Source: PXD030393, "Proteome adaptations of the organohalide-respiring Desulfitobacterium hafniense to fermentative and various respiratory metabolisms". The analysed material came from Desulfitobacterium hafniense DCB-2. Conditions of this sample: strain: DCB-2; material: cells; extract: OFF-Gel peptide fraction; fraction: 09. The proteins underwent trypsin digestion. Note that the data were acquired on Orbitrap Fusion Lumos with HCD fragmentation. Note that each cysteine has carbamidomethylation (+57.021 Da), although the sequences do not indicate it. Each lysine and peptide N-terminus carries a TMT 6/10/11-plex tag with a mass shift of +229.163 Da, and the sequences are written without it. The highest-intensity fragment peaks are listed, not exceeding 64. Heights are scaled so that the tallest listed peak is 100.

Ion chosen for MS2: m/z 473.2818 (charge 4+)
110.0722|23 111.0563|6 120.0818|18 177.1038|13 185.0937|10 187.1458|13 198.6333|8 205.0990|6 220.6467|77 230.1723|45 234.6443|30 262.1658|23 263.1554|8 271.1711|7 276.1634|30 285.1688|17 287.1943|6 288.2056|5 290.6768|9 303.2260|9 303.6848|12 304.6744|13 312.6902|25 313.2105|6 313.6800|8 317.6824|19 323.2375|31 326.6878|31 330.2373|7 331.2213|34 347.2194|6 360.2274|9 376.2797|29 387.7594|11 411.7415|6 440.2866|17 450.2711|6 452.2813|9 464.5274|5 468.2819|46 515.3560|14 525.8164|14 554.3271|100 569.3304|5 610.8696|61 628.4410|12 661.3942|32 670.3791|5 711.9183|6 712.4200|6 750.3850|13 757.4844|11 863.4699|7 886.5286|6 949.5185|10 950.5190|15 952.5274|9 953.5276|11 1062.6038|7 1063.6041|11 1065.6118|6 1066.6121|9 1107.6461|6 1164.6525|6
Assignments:
immonium H	110.0722
immonium F	120.0818
int GF-CO	177.1038
int GF	205.0990
whole tag	230.1723
b2(2+)	234.6443
b3-H2O(2+)	276.1634
b3(2+)	285.1688
a1	303.2260
y3(2+)	323.2375
b4-H2O(2+)	326.6878
b1	331.2213
y1	376.2797
y4(2+)	387.7594
b6-H2O(2+)	411.7415
a2	440.2866
b2-H2O	450.2711
y5(2+)	452.2813
b2	468.2819
y2-NH3	515.3560
y6(2+)	525.8164
y7(2+)	554.3271
b3	569.3304
y8(2+)	610.8696
y3-NH3	628.4410
y9(2+)	661.3942
b4	670.3791
y10(2+)	711.9183
y10(2+)+i	712.4200
y4-NH3	757.4844
y5-NH3	886.5286
y7	1107.6461
Likeliest peptide: THTTLGFEELRK - 99%
Monoisotopic mass: 1889.0776 Da
Matched intensity: 64%
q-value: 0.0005
From protein: Metal dependent phosphohydrolase (Dhaf_3058, B8G020)
Neutral mass: 1889.098 Da
Residues whose order the peaks leave open: L10-R11